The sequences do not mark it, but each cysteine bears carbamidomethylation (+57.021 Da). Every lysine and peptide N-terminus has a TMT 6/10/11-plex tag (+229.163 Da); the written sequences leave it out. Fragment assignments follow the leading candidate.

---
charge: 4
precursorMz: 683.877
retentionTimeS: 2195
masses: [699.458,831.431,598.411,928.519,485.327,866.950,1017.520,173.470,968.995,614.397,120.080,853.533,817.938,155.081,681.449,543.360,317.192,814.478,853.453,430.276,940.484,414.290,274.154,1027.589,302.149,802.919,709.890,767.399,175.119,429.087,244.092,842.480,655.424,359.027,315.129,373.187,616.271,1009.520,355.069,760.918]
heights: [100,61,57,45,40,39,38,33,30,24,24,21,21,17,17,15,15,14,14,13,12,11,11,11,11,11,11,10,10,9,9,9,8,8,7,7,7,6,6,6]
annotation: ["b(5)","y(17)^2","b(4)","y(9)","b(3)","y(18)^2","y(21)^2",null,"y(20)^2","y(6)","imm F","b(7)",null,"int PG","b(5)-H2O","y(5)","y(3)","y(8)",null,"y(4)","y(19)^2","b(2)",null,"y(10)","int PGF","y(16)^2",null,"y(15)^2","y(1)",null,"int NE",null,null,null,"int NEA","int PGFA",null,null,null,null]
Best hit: LAALTPGFAGADIANAVNEAALIAAR plus a sodium ion in place of a proton (+21.982 Da), site not determined (prob. 0.90)
From protein: Mitochondrial respiratory chain complexes assembly protein rca1-like protein (CTHT_0029080, G0S820)
Protein's organism: Chaetomium thermophilum
Observed mass: 2731.479 Da

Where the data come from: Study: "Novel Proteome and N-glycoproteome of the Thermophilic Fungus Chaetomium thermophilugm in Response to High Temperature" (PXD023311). This sample is of Thermochaetoides thermophila origin. Sample conditions: strain: CGMCC 3.17990; material: mycelium; medium: CCM medium; time: 3 days growth; temperature: 30, 50 and 55 °C mixed in one TMT set; fraction: 3. Enzyme: trypsin. Fragment spectra were generated by HCD and measured on Q Exactive Plus.